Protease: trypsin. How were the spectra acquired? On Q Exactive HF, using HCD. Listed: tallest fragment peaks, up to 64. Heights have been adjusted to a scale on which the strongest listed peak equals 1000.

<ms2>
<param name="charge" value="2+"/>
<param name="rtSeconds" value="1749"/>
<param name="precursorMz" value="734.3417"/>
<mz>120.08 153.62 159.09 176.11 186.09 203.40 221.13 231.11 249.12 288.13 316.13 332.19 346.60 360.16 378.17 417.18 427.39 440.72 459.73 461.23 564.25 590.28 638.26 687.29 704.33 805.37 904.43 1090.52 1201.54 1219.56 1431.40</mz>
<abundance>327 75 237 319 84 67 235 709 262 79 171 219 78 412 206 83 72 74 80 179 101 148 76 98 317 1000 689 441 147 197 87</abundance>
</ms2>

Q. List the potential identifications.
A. FTEWVTNEENAK
Confidence: very strong, 99%
Not ruled out: nothing close

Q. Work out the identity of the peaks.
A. 120.08: immonium F, 159.09: immonium W, 221.13: a2, 231.11: b2-H2O, 249.12: b2, 288.13: int EW-CO, 316.13: int EW, 332.19: y3, 360.16: b3-H2O, 378.17: b3, 417.18: int TEW, 461.23: y4, 564.25: b4, 590.28: y5, 687.29: y6-NH3, 704.33: y6, 805.37: y7, 904.43: y8, 1090.52: y9, 1201.54: y10-H2O, 1219.56: y10

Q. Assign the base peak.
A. The peak at m/z 805.37 comes from y7, that is, the last 7 residues (TNEENAK), charge 1+.

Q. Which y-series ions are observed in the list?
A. y3, y4, y5, y6, y7, y8, y9 and y10.

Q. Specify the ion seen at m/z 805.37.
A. The signal at m/z 805.37 corresponds to y7, namely the last 7 residues (TNEENAK), charge 1+.

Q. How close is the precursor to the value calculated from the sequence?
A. That is an error of +0.7 ppm, since the calculated m/z is 734.3412.